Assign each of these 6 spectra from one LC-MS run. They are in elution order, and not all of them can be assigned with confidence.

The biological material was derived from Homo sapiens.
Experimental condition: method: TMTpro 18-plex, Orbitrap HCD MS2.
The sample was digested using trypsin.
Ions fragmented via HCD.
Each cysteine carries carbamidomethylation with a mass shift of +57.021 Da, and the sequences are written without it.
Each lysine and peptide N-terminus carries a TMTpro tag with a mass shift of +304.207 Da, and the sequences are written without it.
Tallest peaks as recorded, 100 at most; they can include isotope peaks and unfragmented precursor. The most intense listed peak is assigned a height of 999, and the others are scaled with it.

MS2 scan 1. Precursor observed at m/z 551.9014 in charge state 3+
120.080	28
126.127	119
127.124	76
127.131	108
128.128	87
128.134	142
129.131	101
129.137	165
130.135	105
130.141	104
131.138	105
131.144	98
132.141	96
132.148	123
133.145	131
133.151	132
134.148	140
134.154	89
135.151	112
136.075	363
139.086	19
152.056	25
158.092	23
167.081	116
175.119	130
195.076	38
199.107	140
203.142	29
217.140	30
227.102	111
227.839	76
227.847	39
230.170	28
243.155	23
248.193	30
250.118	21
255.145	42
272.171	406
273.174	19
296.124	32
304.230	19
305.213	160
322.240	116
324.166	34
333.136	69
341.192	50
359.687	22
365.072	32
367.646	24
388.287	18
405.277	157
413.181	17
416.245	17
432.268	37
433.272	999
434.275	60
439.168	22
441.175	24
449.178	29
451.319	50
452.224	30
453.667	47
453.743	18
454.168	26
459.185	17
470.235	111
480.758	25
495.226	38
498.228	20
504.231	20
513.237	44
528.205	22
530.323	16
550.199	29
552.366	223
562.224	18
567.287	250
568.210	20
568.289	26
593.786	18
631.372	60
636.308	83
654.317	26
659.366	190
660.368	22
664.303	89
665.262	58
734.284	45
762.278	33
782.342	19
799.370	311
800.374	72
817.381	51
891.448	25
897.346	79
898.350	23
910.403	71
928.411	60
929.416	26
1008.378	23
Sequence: QPEYS[Phospho]PES[Phospho]PR (confidence 99%)
Molecular formula: C59[13C]7H103N15[15N]2O28P2
Matched intensity: 71%
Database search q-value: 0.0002
Taxon: Homo sapiens
Annotation: 126.127 -> reporter | 127.124 -> reporter | 127.131 -> reporter | 128.128 -> reporter | 128.134 -> reporter | 129.131 -> reporter | 129.137 -> reporter | 130.135 -> reporter | 130.141 -> reporter | 131.138 -> reporter | 131.144 -> reporter | 132.141 -> reporter | 132.148 -> reporter | 133.145 -> reporter | 133.151 -> reporter | 134.148 -> reporter | 134.154 -> reporter | 135.151 -> reporter | 136.075 -> immonium Y | 158.092 -> y1-NH3 | 175.119 -> y1 | 199.107 -> internal PE-CO | 227.102 -> internal PE | 255.145 -> y2-NH3 | 272.171 -> y2 | 273.174 -> y2 isotope | 305.213 -> intact tag | 333.136 -> y5++ | 341.192 -> y3-H3PO4 | 367.646 -> y6-H3PO4++ | 405.277 -> a1 | 433.272 -> b1 | 434.275 -> b1 isotope | 439.168 -> y3 | 449.178 -> y7-H3PO4++ | 470.235 -> y4-H3PO4 | 530.323 -> b2 | 550.199 -> y4-H2O | 562.224 -> y9-H3PO4++ | 567.287 -> y5-H3PO4 | 568.210 -> y4 | 568.289 -> y5-H3PO4 isotope | 631.372 -> a3 | 659.366 -> b3 | 660.368 -> b3 isotope | 665.262 -> y5 | 734.284 -> y6-H3PO4 | 891.448 -> b5-H3PO4 | 897.346 -> y7-H3PO4 | 898.350 -> y7-H3PO4 isotope

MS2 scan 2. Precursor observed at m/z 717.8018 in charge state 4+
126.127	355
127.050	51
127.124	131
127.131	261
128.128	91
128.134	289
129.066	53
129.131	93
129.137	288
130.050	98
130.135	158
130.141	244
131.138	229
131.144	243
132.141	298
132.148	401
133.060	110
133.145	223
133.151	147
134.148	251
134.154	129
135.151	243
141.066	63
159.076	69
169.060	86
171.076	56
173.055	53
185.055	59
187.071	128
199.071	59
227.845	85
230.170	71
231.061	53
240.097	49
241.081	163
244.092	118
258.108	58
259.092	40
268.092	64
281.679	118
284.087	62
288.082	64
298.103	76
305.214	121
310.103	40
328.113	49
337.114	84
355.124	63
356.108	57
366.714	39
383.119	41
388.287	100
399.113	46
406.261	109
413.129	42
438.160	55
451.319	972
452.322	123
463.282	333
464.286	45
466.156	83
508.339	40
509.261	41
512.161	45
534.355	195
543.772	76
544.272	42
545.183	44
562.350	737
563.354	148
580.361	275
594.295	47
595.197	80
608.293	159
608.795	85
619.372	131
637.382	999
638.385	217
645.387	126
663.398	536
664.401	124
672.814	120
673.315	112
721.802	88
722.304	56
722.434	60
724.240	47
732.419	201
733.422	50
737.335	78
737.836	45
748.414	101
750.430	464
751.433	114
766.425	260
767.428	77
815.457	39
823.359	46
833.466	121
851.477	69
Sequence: TGVTSTS[Phospho]DS[Phospho]EEEGDDQEGEK (confidence 95%)
Molecular formula: C96[13C]14H178N24[15N]4O56P2
Matched intensity: 80%
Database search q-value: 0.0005
Taxon: Homo sapiens
Annotation: 126.127 -> reporter | 127.124 -> reporter | 127.131 -> reporter | 128.128 -> reporter | 128.134 -> reporter | 129.131 -> reporter | 129.137 -> reporter | 130.135 -> reporter | 130.141 -> reporter | 131.138 -> reporter | 131.144 -> reporter | 132.141 -> reporter | 132.148 -> reporter | 133.145 -> reporter | 133.151 -> reporter | 134.148 -> reporter | 134.154 -> reporter | 135.151 -> reporter | 159.076 -> internal EG-CO | 169.060 -> internal EG-H2O | 173.055 -> internal GD | 187.071 -> internal EG | 231.061 -> internal DD | 240.097 -> internal QE-H2O | 241.081 -> internal EE-H2O | 244.092 -> internal DQ | 258.108 -> internal QE | 259.092 -> internal EE | 281.679 -> y2-H2O++ | 288.082 -> internal GDD | 305.214 -> intact tag | 406.261 -> b1 | 451.319 -> y1 | 452.322 -> y1 isotope | 463.282 -> b2 | 464.286 -> b2 isotope | 534.355 -> a3 | 562.350 -> b3 | 563.354 -> b3 isotope | 580.361 -> y2 | 619.372 -> y3-H2O | 637.382 -> y3 | 638.385 -> y3 isotope | 645.387 -> b4-H2O | 663.398 -> b4 | 664.401 -> b4 isotope | 722.434 -> a5 | 732.419 -> b5-H2O | 733.422 -> b5-H2O isotope | 748.414 -> y4-H2O | 750.430 -> b5 | 751.433 -> b5 isotope | 766.425 -> y4 | 767.428 -> y4 isotope | 833.466 -> b6-H2O | 851.477 -> b6

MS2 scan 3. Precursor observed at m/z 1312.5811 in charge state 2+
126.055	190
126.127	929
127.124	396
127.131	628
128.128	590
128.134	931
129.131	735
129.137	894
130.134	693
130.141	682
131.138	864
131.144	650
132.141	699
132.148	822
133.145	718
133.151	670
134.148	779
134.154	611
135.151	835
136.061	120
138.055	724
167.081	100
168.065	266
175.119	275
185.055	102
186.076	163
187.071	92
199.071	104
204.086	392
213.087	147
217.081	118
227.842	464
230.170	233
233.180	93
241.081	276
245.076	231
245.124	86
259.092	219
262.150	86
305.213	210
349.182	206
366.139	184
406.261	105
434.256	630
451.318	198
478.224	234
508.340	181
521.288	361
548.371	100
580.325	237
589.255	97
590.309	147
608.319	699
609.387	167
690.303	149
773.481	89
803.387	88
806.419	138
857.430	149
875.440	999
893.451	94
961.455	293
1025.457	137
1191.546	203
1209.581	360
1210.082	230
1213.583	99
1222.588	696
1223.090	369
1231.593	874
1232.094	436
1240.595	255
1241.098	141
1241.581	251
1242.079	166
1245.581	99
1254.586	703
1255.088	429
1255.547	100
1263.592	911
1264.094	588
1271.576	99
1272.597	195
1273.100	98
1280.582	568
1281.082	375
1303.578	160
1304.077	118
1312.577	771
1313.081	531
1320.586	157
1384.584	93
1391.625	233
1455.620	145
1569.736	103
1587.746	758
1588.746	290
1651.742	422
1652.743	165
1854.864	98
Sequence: ESSPTS[Phospho]PVAETEGTIM[Oxidation]EESSR (confidence 98%)
Molecular formula: C97[13C]7H172N25[15N]2O47PS
Matched intensity: 70%
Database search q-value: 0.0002
Taxon: Homo sapiens
Annotation: 126.127 -> reporter | 127.124 -> reporter | 127.131 -> reporter | 128.128 -> reporter | 128.134 -> reporter | 129.131 -> reporter | 129.137 -> reporter | 130.134 -> reporter | 130.141 -> reporter | 131.138 -> reporter | 131.144 -> reporter | 132.141 -> reporter | 132.148 -> reporter | 133.145 -> reporter | 133.151 -> reporter | 134.148 -> reporter | 134.154 -> reporter | 135.151 -> reporter | 175.119 -> y1 | 245.124 -> y2-NH3 | 262.150 -> y2 | 305.213 -> intact tag | 349.182 -> y3 | 406.261 -> a1 | 434.256 -> b1 | 478.224 -> y4 | 521.288 -> b2 | 580.325 -> a3 | 589.255 -> y5-H2O | 590.309 -> b3-H2O | 608.319 -> b3 | 690.303 -> y6-CH4SO | 803.387 -> y7-CH4SO | 806.419 -> b5 | 875.440 -> b6-H3PO4 | 961.455 -> y9-CH4SO | 1025.457 -> y9 | 1191.546 -> y11-CH4SO | 1255.547 -> y11 | 1263.592 -> p-H3PO4++ | 1264.094 -> p-H3PO4++ isotope | 1280.582 -> p-CH4SO++ | 1281.082 -> p-CH4SO++ isotope | 1303.578 -> p-H2O++ | 1304.077 -> p-H2O++ isotope | 1312.577 -> p++ | 1313.081 -> p++ isotope | 1320.586 -> y12-CH4SO | 1384.584 -> y12 | 1391.625 -> y13-CH4SO | 1455.620 -> y13 | 1587.746 -> y15-CH4SO | 1588.746 -> y15-CH4SO isotope | 1651.742 -> y15 | 1652.743 -> y15 isotope

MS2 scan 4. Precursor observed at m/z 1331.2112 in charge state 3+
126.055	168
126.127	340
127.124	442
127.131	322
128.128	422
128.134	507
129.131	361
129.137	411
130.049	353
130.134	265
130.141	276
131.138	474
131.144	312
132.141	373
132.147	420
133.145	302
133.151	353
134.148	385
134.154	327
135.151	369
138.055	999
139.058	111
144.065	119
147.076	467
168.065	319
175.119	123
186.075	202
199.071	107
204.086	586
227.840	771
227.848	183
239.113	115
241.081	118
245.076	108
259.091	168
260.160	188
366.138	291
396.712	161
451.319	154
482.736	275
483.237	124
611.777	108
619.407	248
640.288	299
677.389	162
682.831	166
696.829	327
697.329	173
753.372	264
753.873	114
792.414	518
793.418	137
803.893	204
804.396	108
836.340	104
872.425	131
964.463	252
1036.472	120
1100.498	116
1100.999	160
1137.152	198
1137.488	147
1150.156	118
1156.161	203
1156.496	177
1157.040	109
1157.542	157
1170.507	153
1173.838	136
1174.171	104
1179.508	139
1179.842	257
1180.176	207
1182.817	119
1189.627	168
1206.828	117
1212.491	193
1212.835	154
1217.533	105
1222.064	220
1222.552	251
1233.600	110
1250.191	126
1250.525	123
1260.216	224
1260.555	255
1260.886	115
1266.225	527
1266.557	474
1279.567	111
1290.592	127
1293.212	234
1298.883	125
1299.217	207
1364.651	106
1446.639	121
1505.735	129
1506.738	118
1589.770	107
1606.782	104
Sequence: TRDDGDEEGLLTHS[Phospho]EEELEHSQDT[Phospho]DADDGALQ (confidence 50%); or TRDDGDEEGLLTHS[Phospho]EEELEHS[Phospho]QDTDADDGALQ (confidence 45%)
The peaks do not settle the modification site.
Taxon: Homo sapiens
Annotation, taking the likeliest candidate: 126.127 -> reporter | 127.124 -> reporter | 127.131 -> reporter | 128.128 -> reporter | 128.134 -> reporter | 129.131 -> reporter | 129.137 -> reporter | 130.134 -> reporter | 130.141 -> reporter | 131.138 -> reporter | 131.144 -> reporter | 132.141 -> reporter | 132.147 -> reporter | 133.145 -> reporter | 133.151 -> reporter | 134.148 -> reporter | 134.154 -> reporter | 135.151 -> reporter | 147.076 -> y1 | 260.160 -> y2 | 396.712 -> b4++ | 482.736 -> b6++ | 483.237 -> b6++ isotope | 611.777 -> b8++ | 640.288 -> b9++ | 677.389 -> b3 | 696.829 -> b10++ | 697.329 -> b10++ isotope | 753.372 -> b11++ | 753.873 -> b11++ isotope | 792.414 -> b4 | 793.418 -> b4 isotope | 803.893 -> b12++ | 804.396 -> b12++ isotope | 872.425 -> b13++ | 964.463 -> b6 | 1100.498 -> b17-H3PO4++ | 1100.999 -> b17-H3PO4++ isotope | 1157.040 -> b18-H3PO4++ | 1157.542 -> b18-H3PO4++ isotope | 1279.567 -> b9 | 1505.735 -> b11 | 1506.738 -> b11 isotope | 1589.770 -> b12-NH3 | 1606.782 -> b12

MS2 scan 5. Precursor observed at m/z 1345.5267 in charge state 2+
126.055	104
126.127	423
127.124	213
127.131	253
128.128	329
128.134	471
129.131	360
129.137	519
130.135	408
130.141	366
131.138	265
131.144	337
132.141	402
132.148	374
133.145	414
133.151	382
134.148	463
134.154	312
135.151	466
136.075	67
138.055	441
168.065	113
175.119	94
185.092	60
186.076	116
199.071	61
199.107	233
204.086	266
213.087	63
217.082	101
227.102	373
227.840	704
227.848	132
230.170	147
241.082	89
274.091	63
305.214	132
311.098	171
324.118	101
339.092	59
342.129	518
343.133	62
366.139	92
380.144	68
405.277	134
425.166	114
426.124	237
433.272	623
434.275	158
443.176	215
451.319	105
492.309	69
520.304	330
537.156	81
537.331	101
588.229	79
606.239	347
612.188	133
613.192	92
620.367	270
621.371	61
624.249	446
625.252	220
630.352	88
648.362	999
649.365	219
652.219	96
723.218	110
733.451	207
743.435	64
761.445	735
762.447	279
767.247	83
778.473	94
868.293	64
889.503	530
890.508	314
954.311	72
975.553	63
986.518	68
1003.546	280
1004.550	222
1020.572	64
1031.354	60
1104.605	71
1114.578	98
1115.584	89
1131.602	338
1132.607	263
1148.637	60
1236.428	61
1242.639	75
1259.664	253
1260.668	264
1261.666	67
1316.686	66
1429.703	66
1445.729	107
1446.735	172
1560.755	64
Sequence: QSQIQNQQGEDS[Phospho]GS[Phospho]DPEDTY (confidence 98%)
Molecular formula: C96[13C]7H159N27[15N]2O51P2
Matched intensity: 80%
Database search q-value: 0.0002
Taxon: Homo sapiens
Annotation: 126.127 -> reporter | 127.124 -> reporter | 127.131 -> reporter | 128.128 -> reporter | 128.134 -> reporter | 129.131 -> reporter | 129.137 -> reporter | 130.135 -> reporter | 130.141 -> reporter | 131.138 -> reporter | 131.144 -> reporter | 132.141 -> reporter | 132.148 -> reporter | 133.145 -> reporter | 133.151 -> reporter | 134.148 -> reporter | 134.154 -> reporter | 135.151 -> reporter | 136.075 -> immonium Y | 185.092 -> internal DP-CO | 199.071 -> internal DT-H2O | 199.107 -> internal PE-CO | 213.087 -> internal DP | 217.082 -> internal DT | 227.102 -> internal PE | 305.214 -> intact tag | 324.118 -> internal DPE-H2O | 342.129 -> internal DPE | 343.133 -> internal DPE isotope | 380.144 -> y3-H2O | 405.277 -> a1 | 433.272 -> b1 | 434.275 -> b1 isotope | 443.176 -> internal PEDT | 492.309 -> a2 | 520.304 -> b2 | 606.239 -> y5-H2O | 620.367 -> a3 | 621.371 -> a3 isotope | 624.249 -> y5 | 625.252 -> y5 isotope | 630.352 -> b3-H2O | 648.362 -> b3 | 649.365 -> b3 isotope | 733.451 -> a4 | 743.435 -> b4-H2O | 761.445 -> b4 | 762.447 -> b4 isotope | 889.503 -> b5 | 890.508 -> b5 isotope | 975.553 -> a6 | 986.518 -> b6-NH3 | 1003.546 -> b6 | 1004.550 -> b6 isotope | 1114.578 -> b7-NH3 | 1115.584 -> b7-NH3 isotope | 1131.602 -> b7 | 1132.607 -> b7 isotope | 1242.639 -> b8-NH3 | 1259.664 -> b8 | 1260.668 -> b8 isotope | 1261.666 -> b8 2nd isotope | 1316.686 -> b9 | 1445.729 -> b10 | 1446.735 -> b10 isotope | 1560.755 -> b11

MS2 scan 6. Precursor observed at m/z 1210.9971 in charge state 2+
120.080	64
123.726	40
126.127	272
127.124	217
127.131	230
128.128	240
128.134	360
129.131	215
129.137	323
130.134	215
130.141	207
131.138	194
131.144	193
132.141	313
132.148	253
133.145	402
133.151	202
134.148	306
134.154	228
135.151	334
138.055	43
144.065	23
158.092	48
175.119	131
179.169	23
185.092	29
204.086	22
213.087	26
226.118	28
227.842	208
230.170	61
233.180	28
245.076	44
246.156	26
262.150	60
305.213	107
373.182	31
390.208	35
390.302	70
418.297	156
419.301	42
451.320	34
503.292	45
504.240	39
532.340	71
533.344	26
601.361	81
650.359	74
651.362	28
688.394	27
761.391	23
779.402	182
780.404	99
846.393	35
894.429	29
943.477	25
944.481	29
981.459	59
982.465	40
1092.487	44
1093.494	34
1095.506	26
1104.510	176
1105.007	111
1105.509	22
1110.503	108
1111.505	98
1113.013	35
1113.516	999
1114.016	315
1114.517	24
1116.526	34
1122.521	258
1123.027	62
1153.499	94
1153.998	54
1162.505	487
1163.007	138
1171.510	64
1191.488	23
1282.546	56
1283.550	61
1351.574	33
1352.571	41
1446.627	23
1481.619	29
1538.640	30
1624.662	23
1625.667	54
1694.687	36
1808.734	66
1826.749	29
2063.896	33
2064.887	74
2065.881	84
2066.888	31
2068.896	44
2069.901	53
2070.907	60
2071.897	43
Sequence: INS[Phospho]SGES[Phospho]GDESDEFLQSR (confidence 60%); or INSS[Phospho]GES[Phospho]GDESDEFLQSR (confidence 40%)
The peaks do not settle the modification site.
Taxon: Homo sapiens
Annotation, taking the likeliest candidate: 120.080 -> immonium F | 126.127 -> reporter | 127.124 -> reporter | 127.131 -> reporter | 128.128 -> reporter | 128.134 -> reporter | 129.131 -> reporter | 129.137 -> reporter | 130.134 -> reporter | 130.141 -> reporter | 131.138 -> reporter | 131.144 -> reporter | 132.141 -> reporter | 132.148 -> reporter | 133.145 -> reporter | 133.151 -> reporter | 134.148 -> reporter | 134.154 -> reporter | 135.151 -> reporter | 158.092 -> y1-NH3 | 175.119 -> y1 | 262.150 -> y2 | 305.213 -> intact tag | 373.182 -> y3-NH3 | 390.208 -> y3 | 390.302 -> a1 | 418.297 -> b1 | 419.301 -> b1 isotope | 503.292 -> y4 | 532.340 -> b2 | 533.344 -> b2 isotope | 601.361 -> b3-H3PO4 | 650.359 -> y5 | 651.362 -> y5 isotope | 688.394 -> b4-H3PO4 | 761.391 -> y6-H2O | 779.402 -> y6 | 780.404 -> y6 isotope | 894.429 -> y7 | 981.459 -> y8 | 982.465 -> y8 isotope | 1092.487 -> y9-H2O | 1093.494 -> y9-H2O isotope | 1110.503 -> y9 | 1111.505 -> y9 isotope | 1282.546 -> y11 | 1283.550 -> y11 isotope | 1351.574 -> y12-H3PO4 | 1352.571 -> y12-H3PO4 isotope | 1624.662 -> y15-H3PO4